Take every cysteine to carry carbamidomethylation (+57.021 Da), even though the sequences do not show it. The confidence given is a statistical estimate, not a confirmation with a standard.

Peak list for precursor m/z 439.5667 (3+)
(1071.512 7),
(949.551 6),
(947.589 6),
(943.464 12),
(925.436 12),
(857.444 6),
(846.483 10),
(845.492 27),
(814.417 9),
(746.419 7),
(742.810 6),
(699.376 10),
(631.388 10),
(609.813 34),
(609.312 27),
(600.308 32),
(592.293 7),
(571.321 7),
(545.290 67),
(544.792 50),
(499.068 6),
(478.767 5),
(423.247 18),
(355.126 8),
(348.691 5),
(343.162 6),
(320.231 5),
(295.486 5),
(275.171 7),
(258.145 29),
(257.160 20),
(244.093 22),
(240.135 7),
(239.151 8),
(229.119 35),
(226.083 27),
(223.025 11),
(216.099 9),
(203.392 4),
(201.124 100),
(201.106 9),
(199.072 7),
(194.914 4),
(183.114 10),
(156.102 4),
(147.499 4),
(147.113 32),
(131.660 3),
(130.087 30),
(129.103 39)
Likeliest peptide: VENEVDRSIQK
Confidence: 99%
Close rivals: none
Modified residues: none
Molecular formula: C54H93N17O21
Precursor error: +3.9 ppm
Cleavages seen: 8 of 10
Protein's organism: Homo sapiens
Neutral mass: 1315.678 Da
Stretches of unproven order: R7-I9
Explained peaks: y1-H2O 129.103; y1-NH3 130.087; y1 147.113; a2 201.124; int. EN-CO 216.099; int. EN-H2O 226.083; b2 229.119; int. EN 244.093; y2-H2O 257.160; y2-NH3 258.145; y2 275.171; b3 343.162; y7++ 423.247; y8-H2O++ 478.767; y9++ 544.792; y9++ M+1 545.290; y10-H2O++ 600.308; y10++ 609.312; y10++ M+1 609.813; y5 631.388; y6 746.419; y7 845.492

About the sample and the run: The sample analysed here came from Homo sapiens. Digestion: trypsin. MS2 fragmentation method: HCD.